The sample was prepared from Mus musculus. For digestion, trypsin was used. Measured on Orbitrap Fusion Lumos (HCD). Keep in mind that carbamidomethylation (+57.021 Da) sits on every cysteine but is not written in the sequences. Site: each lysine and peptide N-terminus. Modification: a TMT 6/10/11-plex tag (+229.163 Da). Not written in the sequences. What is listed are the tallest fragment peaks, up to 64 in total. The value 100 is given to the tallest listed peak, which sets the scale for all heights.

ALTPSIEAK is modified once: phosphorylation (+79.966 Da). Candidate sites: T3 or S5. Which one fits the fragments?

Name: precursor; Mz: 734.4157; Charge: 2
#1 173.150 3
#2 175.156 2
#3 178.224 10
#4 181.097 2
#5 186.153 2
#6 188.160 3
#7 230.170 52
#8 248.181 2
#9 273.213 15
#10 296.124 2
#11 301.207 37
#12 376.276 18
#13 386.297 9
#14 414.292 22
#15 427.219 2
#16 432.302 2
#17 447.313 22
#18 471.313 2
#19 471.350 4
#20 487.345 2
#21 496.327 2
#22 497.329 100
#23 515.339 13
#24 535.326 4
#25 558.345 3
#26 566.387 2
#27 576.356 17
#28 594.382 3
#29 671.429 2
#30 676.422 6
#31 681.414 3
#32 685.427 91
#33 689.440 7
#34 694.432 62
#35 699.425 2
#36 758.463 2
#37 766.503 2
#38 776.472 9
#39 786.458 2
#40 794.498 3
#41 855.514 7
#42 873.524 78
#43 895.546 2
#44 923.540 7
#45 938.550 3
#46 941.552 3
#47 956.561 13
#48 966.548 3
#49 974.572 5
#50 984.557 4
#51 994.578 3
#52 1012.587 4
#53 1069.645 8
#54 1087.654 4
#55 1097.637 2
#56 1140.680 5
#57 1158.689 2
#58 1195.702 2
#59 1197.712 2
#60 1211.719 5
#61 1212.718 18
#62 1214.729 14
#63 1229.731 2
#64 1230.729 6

With the modification on T3 there is a fit to y5 at 776.472 and y6 at 873.524; with it on S5 there is not. ALT(+79.97)PSIEAK, with T3 as the site.

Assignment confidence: 0.99
Matched peaks: 230.170 (tag ion); 273.213 (a1); 301.207 (b1); 376.276 (y1); 386.297 (a2); 414.292 (b2); 427.219 (PSIE internal); 447.313 (y2); 497.329 (b3-98); 535.326 (y8-98^2+); 558.345 (y3-18); 576.356 (y3); 594.382 (b4-98); 671.429 (y4-18); 681.414 (b5-98); 685.427 (prec-98^2+); 689.440 (y4); 758.463 (y5-18); 776.472 (y5); 794.498 (b6-98); 855.514 (y6-18); 873.524 (y6); 923.540 (b7-98); 956.561 (y7-98); 994.578 (b8-98); 1069.645 (y8-98)